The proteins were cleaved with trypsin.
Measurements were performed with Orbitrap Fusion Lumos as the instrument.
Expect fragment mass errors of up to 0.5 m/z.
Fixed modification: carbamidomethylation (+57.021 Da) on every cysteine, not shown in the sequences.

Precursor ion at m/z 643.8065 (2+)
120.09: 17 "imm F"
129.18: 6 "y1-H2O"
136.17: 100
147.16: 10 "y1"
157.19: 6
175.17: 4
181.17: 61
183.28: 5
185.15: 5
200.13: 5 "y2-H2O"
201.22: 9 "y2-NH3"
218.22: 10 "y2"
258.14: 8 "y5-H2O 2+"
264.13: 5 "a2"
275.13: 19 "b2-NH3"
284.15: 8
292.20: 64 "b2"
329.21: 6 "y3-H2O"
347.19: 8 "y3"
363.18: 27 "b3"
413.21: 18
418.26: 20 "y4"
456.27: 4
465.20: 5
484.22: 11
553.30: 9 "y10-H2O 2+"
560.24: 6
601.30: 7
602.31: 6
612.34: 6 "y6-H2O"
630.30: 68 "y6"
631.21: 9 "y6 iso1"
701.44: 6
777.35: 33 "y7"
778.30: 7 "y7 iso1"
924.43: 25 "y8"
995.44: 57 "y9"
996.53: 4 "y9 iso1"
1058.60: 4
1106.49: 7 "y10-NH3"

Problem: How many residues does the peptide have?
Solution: 11 residues long.

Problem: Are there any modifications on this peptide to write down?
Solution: Nope.

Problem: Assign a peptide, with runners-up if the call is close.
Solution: YQAFFPDAEAK
Confidence: 0.99

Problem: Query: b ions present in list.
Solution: b2 and b3.

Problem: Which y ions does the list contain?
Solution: y1, y2, y3, y4, y6, y7, y8 and y9.

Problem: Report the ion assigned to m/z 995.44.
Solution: For m/z 995.44, the assignment is y9: the last 9 residues (AFFPDAEAK), charge 1+.